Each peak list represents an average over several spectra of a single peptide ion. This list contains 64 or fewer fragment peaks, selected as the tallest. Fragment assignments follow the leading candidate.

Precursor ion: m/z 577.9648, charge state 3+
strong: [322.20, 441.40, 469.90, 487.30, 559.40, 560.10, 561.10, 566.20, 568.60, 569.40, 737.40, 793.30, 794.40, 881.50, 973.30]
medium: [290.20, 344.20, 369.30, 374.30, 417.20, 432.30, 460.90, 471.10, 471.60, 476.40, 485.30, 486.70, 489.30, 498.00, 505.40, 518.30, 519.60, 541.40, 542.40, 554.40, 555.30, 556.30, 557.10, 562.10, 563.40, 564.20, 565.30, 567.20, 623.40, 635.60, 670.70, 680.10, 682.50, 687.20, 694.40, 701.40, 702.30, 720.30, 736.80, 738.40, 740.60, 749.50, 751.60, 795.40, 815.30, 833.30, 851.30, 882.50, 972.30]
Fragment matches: 374.30 (y3); 487.30 (y4); 737.40 (y6); 369.30 (y6(2+)); 794.40 (y7); 881.50 (y8); 441.40 (y8(2+)); 498.00 (y9(2+)); 541.40 (y10(2+)); 635.60 (y12(2+)); 749.50 (y14(2+)); 851.30 (b8); 469.90 (b9(2+)); 623.40 (b12(2+)); 680.10 (b13(2+)); 736.80 (b14(2+)); 556.30 (y5-18); 417.20 (b8-18(2+)); 460.90 (b9-18(2+)); 720.30 (b7-18 or y6-17); 793.30 (b15(2+) or y15(2+)); 795.40 (y7+i); 882.50 (y8+i)
Match: FSIDTSSISGYSLNIK, very high
Modifications: none
Theoretical neutral mass: 1730.8727 Da
Matched intensity: 40%
Bond coverage: 10 of 15
Stretches of unproven order: F1-S2, I3-D4, T5-S6, Y11-S12, I15-K16

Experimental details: The origin of the sample is Rattus norvegicus. Fragmentation = CID. Fragments were measured at unit resolution, so match them within 0.5 m/z.